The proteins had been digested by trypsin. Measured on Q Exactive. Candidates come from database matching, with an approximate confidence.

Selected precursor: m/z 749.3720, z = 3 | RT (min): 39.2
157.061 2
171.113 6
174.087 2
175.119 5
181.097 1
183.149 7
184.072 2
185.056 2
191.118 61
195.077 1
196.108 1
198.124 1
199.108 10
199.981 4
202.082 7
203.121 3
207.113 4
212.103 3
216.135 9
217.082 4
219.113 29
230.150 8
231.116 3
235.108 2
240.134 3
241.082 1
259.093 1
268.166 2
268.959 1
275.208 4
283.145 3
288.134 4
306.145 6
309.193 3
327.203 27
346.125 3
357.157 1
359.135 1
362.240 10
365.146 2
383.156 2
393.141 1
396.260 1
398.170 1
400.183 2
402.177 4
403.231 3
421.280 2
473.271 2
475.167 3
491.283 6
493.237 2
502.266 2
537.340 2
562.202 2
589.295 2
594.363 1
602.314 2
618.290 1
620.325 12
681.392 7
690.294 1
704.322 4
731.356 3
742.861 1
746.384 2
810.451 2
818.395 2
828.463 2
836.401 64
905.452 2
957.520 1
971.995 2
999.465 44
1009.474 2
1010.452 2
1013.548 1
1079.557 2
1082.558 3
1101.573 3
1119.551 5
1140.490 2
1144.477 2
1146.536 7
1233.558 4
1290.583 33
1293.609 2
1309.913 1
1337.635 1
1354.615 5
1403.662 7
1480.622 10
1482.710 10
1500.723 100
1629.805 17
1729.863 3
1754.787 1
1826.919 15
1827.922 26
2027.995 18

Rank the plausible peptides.
AFSNPTKPIGSFYSEEESKK 0.99

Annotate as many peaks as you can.
275.208 [y(2)]; 362.240 [y(3)]; 491.283 [y(4)]; 620.325 [y(5)]; 836.401 [y(7)]; 999.465 [y(8)]; 1146.536 [y(9)]; 1233.558 [y(10)]; 1290.583 [y(11)]; 1403.662 [y(12)]; 1500.723 [y(13)]; 1729.863 [y(15)]; 1826.919 [y(16)]; 2027.995 [y(18)]; 219.113 [b(2)]; 306.145 [b(3)]; 618.290 [b(6)]; 746.384 [b(7)]; 1013.548 [b(10)]; 473.271 [y(4)-H2O]; 602.314 [y(5)-H2O]; 731.356 [y(6)-H2O]; 818.395 [y(7)-H2O]; 1482.710 [y(13)-H2O]; 905.452 [y(16)-NH3++]; 288.134 [b(3)-H2O]; 402.177 [b(4)-H2O]; 1082.558 [b(11)-H2O]; 191.118 [a(2)]; 171.113 [internal IG]; 174.087 [internal SN-CO]; 181.097 [internal PT-H2O]; 184.072 [internal SN-H2O]; 198.124 [internal SK-H2O]; 199.108 [internal PT]; 202.082 [internal SN]; 207.113 [internal FS-CO]; 212.103 [internal NP]; 216.135 [internal SK]; 217.082 [internal SE]; 230.150 [internal TK]; 235.108 [internal FS]; 241.082 [internal EE-H2O]; 259.093 [internal EE]; 268.166 [internal PIG]; 309.193 [internal PTK-H2O]; 327.203 [internal PTK]; 346.125 [internal SEE]; 396.260 [internal KPIG]; 398.170 [internal SFY]; 400.183 [internal SNPT]; 475.167 [internal SEEE]; 502.266 [internal PIGSF]; 537.340 [internal PTKPI]; 594.363 [internal PTKPIG]; 1827.922 [y(16) iso1]

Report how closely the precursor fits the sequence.
The theoretical m/z is 749.3707, which gives an error of +1.7 ppm.

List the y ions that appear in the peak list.
y2, y3, y4, y5, y7, y8, y9, y10, y11, y12, y13, y15, y16 and y18.

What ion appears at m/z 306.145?
It is b(3) at m/z 306.145: the first 3 residues (AFS), charge 1+.

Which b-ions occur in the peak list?
b2, b3, b6, b7 and b10.